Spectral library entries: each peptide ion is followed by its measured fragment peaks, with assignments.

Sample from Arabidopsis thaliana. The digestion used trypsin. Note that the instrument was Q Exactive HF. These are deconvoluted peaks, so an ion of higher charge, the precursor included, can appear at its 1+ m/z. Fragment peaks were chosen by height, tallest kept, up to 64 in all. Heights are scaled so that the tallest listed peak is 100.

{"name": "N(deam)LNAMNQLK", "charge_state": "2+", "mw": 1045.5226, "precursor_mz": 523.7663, "mz": [201.123,818.418,86.097,136.076,633.337,704.374,229.119,147.113,215.139,129.102,803.439,502.299,183.113,1045.567,120.081,801.388,84.081,675.380,1245.578,343.161,186.087,130.086,201.106,197.129,714.356,260.197,225.123,158.092,155.118,159.091,408.225,261.157,88.040,948.499,414.195,228.135,87.056,309.682,618.356,102.055,110.071,153.102,243.108,680.336,338.192,243.134,758.413,392.684,177.045,473.231,282.144,104.053,485.272,817.454,374.147,204.134,358.143,254.149,101.071,371.228,227.174,445.186,388.254,175.120], "RelativeIntensity": [100,49,43,26,26,25,22,18,18,15,15,14,14,13,12,11,11,11,10,9,7,7,7,7,7,6,6,6,6,6,6,5,5,5,5,5,5,5,5,4,4,4,4,4,4,4,4,4,4,3,3,3,3,3,3,3,3,3,3,3,3,3,3,3], "ann": ["a2","y7","imm(L/I)","","y5","y6","b2","y1","","y1-H2O","","y4","","","","y7-NH3","imm(K-NH3)","","","b3","internal NA","y1-NH3","","","","y2","","internal NA-CO","","","","","a1","","b4","internal LN","imm(N)","","","","","","internal NQ","","","","","","","","","imm(M)","y4-NH3","","internal MNQ","","","","imm(Q)","y3-NH3","","internal AMNQ","y3",""]}
Match probability: 98%

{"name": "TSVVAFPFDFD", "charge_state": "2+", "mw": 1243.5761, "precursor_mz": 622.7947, "mz": [120.081,360.155,640.261,281.113,270.145,507.223,217.133,245.128,235.108,488.252,263.103,288.154,440.250,587.319,387.224,458.260,479.228,339.202,189.087,787.333,341.181,133.086,134.045,86.097,605.329,470.241,506.259,422.242,268.165,359.185,270.181,486.270,89.060,389.178,569.309,161.092,430.267,171.077,396.139,249.123,522.309,323.172,171.113,199.144,369.213,412.257,560.309,390.201,357.214,219.113,320.161,419.227,559.324,129.102,286.175,543.207,103.055,147.114,748.393,177.113,578.256,626.292,577.333,542.301], "RelativeIntensity": [100,74,48,32,31,31,22,22,18,18,17,17,16,15,11,11,11,10,10,10,9,8,7,7,7,7,6,5,5,5,5,5,5,4,4,4,4,4,4,4,4,4,4,4,3,3,3,3,3,3,3,3,3,2,2,2,1,1,1,1,1,1,1,1], "ann": ["imm(F)","internal PFD","y5","y2","b3-H2O","internal FPFD","internal FP-CO","internal FP","","","y2-H2O","b3","b5-H2O","b6-H2O","b4","b5","","","b2","y6","","","y1","","b6","","","","internal SVV-H2O","","internal VVA","","","","","a2","a5","b2-H2O","y3","","","","internal VA","internal VV","b4-H2O","","","","internal SVVA","internal AF","","","","","internal SVV","y4","","","","","","","a6",""]}
Match probability: 99%